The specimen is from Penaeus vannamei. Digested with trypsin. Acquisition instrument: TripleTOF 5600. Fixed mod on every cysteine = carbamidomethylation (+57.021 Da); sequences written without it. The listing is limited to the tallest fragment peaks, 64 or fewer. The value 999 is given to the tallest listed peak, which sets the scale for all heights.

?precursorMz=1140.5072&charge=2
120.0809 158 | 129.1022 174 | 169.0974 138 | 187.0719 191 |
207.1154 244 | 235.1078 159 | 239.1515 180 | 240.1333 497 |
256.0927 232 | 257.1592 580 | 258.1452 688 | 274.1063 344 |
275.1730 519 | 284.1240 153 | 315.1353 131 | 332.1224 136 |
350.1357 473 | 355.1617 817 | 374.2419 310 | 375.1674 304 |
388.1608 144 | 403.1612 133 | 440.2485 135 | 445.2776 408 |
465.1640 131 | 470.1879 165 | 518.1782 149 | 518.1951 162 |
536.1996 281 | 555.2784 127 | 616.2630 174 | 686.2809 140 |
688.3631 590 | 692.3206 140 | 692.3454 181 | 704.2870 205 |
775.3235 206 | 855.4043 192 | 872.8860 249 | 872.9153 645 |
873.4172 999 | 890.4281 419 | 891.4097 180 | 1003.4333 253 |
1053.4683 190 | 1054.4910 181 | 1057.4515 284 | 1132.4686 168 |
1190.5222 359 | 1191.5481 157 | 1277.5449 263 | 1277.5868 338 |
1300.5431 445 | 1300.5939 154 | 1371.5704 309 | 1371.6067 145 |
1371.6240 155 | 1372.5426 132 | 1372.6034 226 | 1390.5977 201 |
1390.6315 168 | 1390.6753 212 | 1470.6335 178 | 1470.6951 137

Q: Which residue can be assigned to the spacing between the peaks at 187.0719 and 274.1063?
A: Spacing 87.0344 -> serine (S), residue mass 87.0320.

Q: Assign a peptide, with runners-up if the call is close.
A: ADSFDPAADLSHYSDGGEAVQK 99%

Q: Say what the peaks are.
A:
- y(2)+, 275.1730
- y(3)+, 374.2419
- y(4)+, 445.2776
- y(7)+, 688.3631
- y(9)+, 890.4281
- y(10)+, 1053.4683
- y(11)+, 1190.5222
- y(12)+, 1277.5868
- y(13)+, 1390.6753
- y(17)++, 872.9153
- b(2)+, 187.0719
- b(3)+, 274.1063
- b(5)+, 536.1996
- b(7)+, 704.2870
- b(8)+, 775.3235
- b(10)+, 1003.4333
- b(13)+, 1390.5977
- y(1)-H2O+, 129.1022
- y(2)-H2O+, 257.1592
- y(2)-NH3+, 258.1452
- b(3)-H2O+, 256.0927
- b(4)-H2O+, 403.1612
- b(5)-H2O+, 518.1951
- b(7)-H2O+, 686.2809
- b(13)-H2O+, 1372.6034
- internal PA, 169.0974
- internal SF-CO, 207.1154
- internal SF, 235.1078
- internal PAA, 240.1333
- internal DPA, 284.1240
- internal DSF-H2O, 332.1224
- internal DSF, 350.1357
- internal DPAA, 355.1617
- internal SHY, 388.1608
- internal DSFD, 465.1640
- internal PAADLS, 555.2784
- imm F, 120.0809
- y(17)++ isotope, 873.4172

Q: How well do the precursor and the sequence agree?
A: m/z calculated: 1140.5062. Resulting error: +0.9 ppm.

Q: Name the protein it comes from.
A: Hemocyanin subunit L1 (A0A059TEW9), residues 57 to 78 (shared; other genes: 2).

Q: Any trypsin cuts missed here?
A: It has none.

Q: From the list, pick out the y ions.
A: y2, y3, y4, y7, y9, y10, y11, y12, y13 and y17.